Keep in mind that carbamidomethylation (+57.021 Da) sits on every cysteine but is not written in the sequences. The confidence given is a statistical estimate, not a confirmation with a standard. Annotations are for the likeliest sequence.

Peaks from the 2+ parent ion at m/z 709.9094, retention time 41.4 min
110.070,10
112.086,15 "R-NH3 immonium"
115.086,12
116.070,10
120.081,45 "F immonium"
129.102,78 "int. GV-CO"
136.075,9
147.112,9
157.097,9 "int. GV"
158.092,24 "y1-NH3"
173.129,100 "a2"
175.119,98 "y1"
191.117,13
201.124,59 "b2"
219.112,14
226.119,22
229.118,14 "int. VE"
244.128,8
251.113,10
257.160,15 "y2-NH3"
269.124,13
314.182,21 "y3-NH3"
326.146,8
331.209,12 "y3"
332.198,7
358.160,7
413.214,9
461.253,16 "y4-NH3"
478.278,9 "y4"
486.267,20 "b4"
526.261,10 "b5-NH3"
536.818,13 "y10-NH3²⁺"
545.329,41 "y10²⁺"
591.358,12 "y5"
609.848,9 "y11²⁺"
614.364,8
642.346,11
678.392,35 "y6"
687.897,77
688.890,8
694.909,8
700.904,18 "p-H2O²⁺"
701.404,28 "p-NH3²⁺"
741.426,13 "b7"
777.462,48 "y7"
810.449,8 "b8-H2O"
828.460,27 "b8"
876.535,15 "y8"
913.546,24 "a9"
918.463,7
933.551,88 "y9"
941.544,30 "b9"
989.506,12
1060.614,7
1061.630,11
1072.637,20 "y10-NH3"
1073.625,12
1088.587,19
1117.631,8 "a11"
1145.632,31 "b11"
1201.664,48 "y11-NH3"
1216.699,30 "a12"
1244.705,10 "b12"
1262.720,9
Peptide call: TVERGVVSLFGVR (prob. 99%)
Formula: C63H107N19O18; Calculated monoisotopic mass: 1417.8041 Da; Precursor error: +0.1 ppm; Residues the ladder does not order: T1-V2

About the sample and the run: Conditions of this sample: run type: standard. Fragmentation = HCD. Material: synthetic peptides.